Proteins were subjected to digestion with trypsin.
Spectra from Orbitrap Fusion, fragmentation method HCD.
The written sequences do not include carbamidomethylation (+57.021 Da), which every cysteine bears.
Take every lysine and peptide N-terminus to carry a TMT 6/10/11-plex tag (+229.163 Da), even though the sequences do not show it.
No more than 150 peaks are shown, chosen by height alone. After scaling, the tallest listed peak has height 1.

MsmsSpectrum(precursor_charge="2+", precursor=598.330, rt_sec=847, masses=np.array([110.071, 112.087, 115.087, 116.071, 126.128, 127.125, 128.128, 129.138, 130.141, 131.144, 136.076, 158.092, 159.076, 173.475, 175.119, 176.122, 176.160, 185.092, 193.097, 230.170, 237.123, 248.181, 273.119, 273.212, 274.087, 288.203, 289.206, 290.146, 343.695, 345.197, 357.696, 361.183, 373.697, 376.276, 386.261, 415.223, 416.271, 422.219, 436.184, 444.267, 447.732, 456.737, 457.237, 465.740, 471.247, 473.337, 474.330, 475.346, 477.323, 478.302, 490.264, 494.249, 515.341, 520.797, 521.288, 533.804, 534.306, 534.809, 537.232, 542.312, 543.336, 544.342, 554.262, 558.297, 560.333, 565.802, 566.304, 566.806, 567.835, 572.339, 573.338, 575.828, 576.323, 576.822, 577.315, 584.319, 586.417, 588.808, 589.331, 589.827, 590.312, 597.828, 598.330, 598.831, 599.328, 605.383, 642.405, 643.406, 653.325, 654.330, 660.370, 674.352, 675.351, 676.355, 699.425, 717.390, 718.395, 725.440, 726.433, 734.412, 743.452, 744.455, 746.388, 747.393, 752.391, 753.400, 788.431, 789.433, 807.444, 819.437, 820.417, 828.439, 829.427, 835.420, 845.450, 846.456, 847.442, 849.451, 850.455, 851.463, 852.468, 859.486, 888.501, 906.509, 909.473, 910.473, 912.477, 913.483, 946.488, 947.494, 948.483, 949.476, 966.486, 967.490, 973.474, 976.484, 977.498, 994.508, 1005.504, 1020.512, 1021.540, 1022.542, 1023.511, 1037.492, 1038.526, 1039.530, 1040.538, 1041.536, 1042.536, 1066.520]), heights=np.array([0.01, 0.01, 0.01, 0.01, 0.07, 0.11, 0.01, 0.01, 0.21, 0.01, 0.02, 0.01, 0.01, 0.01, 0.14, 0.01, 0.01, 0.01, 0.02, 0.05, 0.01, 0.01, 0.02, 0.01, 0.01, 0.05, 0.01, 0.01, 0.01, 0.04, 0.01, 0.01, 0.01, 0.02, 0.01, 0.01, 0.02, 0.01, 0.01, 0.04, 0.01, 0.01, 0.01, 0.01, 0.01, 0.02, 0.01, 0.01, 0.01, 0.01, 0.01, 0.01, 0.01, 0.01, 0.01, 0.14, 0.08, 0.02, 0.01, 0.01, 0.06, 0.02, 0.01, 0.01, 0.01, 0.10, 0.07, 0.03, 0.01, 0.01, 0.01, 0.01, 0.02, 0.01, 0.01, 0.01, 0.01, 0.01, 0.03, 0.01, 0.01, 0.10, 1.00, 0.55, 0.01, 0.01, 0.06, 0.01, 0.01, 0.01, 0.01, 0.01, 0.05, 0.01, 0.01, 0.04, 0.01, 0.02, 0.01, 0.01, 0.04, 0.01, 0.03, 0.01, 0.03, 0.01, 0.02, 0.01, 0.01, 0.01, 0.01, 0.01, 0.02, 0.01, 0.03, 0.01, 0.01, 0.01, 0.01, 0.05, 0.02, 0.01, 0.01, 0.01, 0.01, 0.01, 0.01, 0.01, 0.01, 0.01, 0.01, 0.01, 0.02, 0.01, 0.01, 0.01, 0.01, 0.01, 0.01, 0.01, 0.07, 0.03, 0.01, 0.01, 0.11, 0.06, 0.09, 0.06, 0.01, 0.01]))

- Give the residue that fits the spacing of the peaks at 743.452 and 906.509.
  The difference is 163.057, which corresponds to tyrosine (Y), residue mass 163.063.

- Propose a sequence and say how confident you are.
  * DVVVTYDR, 0.99

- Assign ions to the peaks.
  598.330 precursor++, 598.831 precursor++ 13C, 130.141 tag reporter, 175.119 y1, 127.125 tag reporter, 126.128 tag reporter, 1021.540 b7, 642.405 b4, 543.336 b3, 851.463 y7, 230.170 whole tag, 743.452 b5, 345.197 b1, 444.267 b2, 1022.542 b7 13C, 589.331 precursor-H2O++, 752.391 y6, 136.076 Imm-Y, 544.342 b3 13C, 852.468 y7 13C, 273.119 y2-NH3, 416.271 a2, 725.440 b5-H2O, 599.328 precursor++ 13C2, 158.092 y1-NH3, 436.184 y3-NH3, 653.325 y5, 643.406 b4 13C, 744.455 b5 13C, 589.827 precursor-H2O++ 13C, 554.262 y4, 515.341 a3, 112.087 Imm-R-NH3, 537.232 y4-NH3, 753.400 y6 13C, 906.509 b6, 128.128 tag reporter, 888.501 b6-H2O, 129.138 tag reporter, 176.122 y1 13C, 654.330 y5 13C, 131.144 tag reporter, 290.146 y2

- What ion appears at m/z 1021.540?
  m/z 1021.540 is b7: the first 7 residues (DVVVTYD), charge 1+.

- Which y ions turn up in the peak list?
  y1, y2, y4, y5, y6 and y7.

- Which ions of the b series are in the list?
  b1, b2, b3, b4, b5, b6 and b7.

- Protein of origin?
  Peptidase A1 domain-containing protein (CHLRE_01g051950v5, A0A2K3E854), residues 362 to 369.